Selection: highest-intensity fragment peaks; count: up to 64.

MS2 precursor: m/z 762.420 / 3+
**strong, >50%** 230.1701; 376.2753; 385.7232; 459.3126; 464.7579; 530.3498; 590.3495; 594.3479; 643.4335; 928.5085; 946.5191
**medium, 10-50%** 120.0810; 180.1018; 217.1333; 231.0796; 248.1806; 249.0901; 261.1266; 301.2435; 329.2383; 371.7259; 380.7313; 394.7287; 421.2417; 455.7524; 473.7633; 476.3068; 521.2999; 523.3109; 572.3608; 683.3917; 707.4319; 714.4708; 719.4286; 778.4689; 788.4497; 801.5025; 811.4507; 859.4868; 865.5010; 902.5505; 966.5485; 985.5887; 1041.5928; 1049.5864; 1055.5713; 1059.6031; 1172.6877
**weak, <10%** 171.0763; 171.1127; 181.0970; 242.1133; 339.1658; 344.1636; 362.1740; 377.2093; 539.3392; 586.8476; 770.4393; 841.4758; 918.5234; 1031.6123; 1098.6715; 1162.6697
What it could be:
  (+229.16)-VFNPTASIIM(+15.99)TSALAM(+15.99)K(+229.16) (prob. 99%)
Molecular formula: C96[13C]8H175N21[15N]2O29S2 | Calculated mass: 2284.2577 Da | Explained intensity: 70% | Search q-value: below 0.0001 | Precursor neutral mass: 2284.238 Da | Order not fixed by the main ion series: P4-T5
Explained peaks: 376.2753 [y1], 523.3109 [y2], 594.3479 [y3], 707.4319 [y4], 778.4689 [y5], 865.5010 [y6], 966.5485 [y7], 329.2383 [b1], 476.3068 [b2], 590.3495 [b3], 788.4497 [b5], 859.4868 [b6], 946.5191 [b7], 1059.6031 [b8], 1172.6877 [b9], 459.3126 [y2-64], 530.3498 [y3-64], 643.4335 [y4-64], 714.4708 [y5-64], 801.5025 [y6-64], 902.5505 [y7-64], 1049.5864 [y8-64], 1162.6697 [y9-64], 770.4393 [b5-18], 841.4758 [b6-18], 928.5085 [b7-18], 1041.5928 [b8-18], 301.2435 [a1], 918.5234 [a7], 1031.6123 [a8], 231.0796 [internal-M(+15.99)T-18], 249.0901 [internal-M(+15.99)T], 261.1266 [internal-IM(+15.99)], 344.1636 [internal-IM(+15.99)T-18], 362.1740 [internal-IM(+15.99)T], 120.0810 [F immonium], 230.1701 [whole tag]

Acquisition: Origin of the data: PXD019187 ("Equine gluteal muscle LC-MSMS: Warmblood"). Species of origin: Equus caballus. Experimental condition: strain: Warmblood; material: gluteus medius muscle; mixed groups: myofibrillar myopathy and control horses in one TMT10 set; extract: RIPA buffer protein extract, tryptic peptides. Protease used: trypsin. The instrument in this experiment was Q Exactive HF.